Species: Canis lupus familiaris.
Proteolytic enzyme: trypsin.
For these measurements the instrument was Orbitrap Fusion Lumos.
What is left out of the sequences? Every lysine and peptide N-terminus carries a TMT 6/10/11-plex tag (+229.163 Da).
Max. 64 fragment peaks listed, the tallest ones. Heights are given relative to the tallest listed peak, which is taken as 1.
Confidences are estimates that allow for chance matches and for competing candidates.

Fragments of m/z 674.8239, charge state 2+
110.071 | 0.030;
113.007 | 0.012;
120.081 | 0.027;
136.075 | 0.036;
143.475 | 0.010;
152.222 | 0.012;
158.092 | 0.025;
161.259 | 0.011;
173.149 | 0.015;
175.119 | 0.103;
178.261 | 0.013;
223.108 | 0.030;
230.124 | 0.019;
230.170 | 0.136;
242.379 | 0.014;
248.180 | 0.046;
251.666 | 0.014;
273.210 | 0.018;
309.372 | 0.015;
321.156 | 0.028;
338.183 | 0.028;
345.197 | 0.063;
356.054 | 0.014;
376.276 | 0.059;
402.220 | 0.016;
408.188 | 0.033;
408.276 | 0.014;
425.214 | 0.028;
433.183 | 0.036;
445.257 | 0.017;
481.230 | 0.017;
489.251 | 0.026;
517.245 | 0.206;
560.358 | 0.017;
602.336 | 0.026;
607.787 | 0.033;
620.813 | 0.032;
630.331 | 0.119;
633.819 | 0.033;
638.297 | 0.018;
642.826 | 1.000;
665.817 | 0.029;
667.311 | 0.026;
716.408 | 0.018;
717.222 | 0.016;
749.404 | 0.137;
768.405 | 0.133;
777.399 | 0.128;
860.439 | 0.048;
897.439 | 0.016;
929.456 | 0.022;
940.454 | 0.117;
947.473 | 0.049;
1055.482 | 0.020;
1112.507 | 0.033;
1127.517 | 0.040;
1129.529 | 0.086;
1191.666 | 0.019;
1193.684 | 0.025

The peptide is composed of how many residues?
Number of residues: 9.

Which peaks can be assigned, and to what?
y1+ = 175.119 | y2+ = 338.183 | y3+ = 425.214 | b1+ = 345.197 | b2+ = 402.220 | b3+ = 517.245 | b4+ = 630.331 | b5+ = 777.399 | y1-NH3+ = 158.092 | y2-NH3+ = 321.156 | y3-NH3+ = 408.188 | y6-CH4SO+ = 768.405 | y8-CH4SO+ = 940.454 | b6-CH4SO+ = 860.439 | b7-CH4SO+ = 947.473 | a3+ = 489.251 | a4+ = 602.336 | a5+ = 749.404 | parent-CH4SO++ = 642.826 | parent-H2O++ = 665.817 | imm F = 120.081 | imm Y = 136.075 | intact tag = 230.170

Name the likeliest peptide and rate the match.
DGDLFM(+15.99)SYR
How sure: 99%
Other contenders: none

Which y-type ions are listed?
y1, y2 and y3.

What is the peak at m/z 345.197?
That peak, m/z 345.197, is b1+: the first residue (D), charge 1+.